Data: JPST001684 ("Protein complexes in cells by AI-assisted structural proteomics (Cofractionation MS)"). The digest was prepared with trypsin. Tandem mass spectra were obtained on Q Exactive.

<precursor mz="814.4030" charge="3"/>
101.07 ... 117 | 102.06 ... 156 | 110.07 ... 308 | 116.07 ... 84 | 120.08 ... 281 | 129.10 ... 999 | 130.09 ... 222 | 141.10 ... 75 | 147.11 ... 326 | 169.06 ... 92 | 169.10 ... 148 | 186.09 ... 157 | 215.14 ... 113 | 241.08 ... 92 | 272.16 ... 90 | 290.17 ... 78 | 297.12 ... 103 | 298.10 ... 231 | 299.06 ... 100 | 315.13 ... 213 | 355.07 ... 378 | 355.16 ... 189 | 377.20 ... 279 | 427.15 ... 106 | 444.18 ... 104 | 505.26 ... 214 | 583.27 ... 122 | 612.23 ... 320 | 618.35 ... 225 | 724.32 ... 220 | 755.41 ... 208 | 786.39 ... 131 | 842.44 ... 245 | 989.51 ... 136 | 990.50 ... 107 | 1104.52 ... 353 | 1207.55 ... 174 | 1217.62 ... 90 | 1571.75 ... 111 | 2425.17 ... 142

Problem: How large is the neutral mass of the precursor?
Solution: 2440.187 Da, obtained as 3 × (m/z − 1.00728).

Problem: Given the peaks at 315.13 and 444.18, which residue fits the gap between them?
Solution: The step is 129.05; glutamate (E) has residue mass 129.04 and matches it.

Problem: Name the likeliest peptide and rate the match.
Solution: QGEEQGLKPAADLDFSHIQSE(me)K
How sure: 0.90

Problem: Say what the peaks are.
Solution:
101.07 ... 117 a1 | 102.06 ... 156 imm(E) | 110.07 ... 308 imm(H) | 116.07 ... 84 unassigned | 120.08 ... 281 imm(F) | 129.10 ... 999 y1-H2O | 130.09 ... 222 y1-NH3 | 141.10 ... 75 int(PA-CO) | 147.11 ... 326 y1 | 169.06 ... 92 b2-NH3 | 169.10 ... 148 int(PA) | 186.09 ... 157 b2 | 215.14 ... 113 unassigned | 241.08 ... 92 unassigned | 272.16 ... 90 y2-H2O | 290.17 ... 78 y2 | 297.12 ... 103 b3-H2O | 298.10 ... 231 b3-NH3 | 299.06 ... 100 unassigned | 315.13 ... 213 b3 | 355.07 ... 378 unassigned | 355.16 ... 189 int(PAAD) | 377.20 ... 279 y3 | 427.15 ... 106 b4-NH3 | 444.18 ... 104 b4 | 505.26 ... 214 y4 | 583.27 ... 122 int(PAADLD) | 612.23 ... 320 b6-NH3 | 618.35 ... 225 y5 | 724.32 ... 220 b7-H2O | 755.41 ... 208 y6 | 786.39 ... 131 y14²⁺ | 842.44 ... 245 y7 | 989.51 ... 136 y8 | 990.50 ... 107 unassigned | 1104.52 ... 353 y9 | 1207.55 ... 174 b12-NH3 | 1217.62 ... 90 y10 | 1571.75 ... 111 unassigned | 2425.17 ... 142 unassigned

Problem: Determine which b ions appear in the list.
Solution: b2, b3 and b4.

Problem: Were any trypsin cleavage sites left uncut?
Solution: No, none.